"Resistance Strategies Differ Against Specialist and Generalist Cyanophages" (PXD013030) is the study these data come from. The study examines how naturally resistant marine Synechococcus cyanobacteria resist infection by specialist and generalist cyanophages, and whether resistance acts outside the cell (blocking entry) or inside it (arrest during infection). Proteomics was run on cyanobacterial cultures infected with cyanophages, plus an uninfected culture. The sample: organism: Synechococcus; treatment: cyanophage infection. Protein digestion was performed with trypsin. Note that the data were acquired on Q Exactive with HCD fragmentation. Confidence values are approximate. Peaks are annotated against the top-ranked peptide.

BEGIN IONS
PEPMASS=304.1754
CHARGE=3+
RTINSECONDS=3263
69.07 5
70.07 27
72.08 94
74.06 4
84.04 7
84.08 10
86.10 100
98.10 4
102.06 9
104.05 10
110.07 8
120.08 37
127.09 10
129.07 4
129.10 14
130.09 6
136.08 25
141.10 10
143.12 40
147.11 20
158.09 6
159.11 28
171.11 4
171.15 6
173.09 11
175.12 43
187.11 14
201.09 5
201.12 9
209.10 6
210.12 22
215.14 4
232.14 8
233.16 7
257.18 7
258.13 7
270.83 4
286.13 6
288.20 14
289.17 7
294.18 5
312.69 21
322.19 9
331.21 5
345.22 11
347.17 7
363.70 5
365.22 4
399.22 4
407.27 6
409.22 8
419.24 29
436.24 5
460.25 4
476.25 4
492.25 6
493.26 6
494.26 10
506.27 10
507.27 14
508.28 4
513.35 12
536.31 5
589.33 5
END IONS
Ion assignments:
175.12 → y1
476.25 → y4
589.33 → y5
363.70 → y6++
399.22 → y7++
322.19 → b3
158.09 → y1-NH3
72.08 → imm(V)
86.10 → imm(L/I)
110.07 → imm(H)
Interpretation: IAHLDSVR
Certainty: medium
Neutral mass: 909.504 Da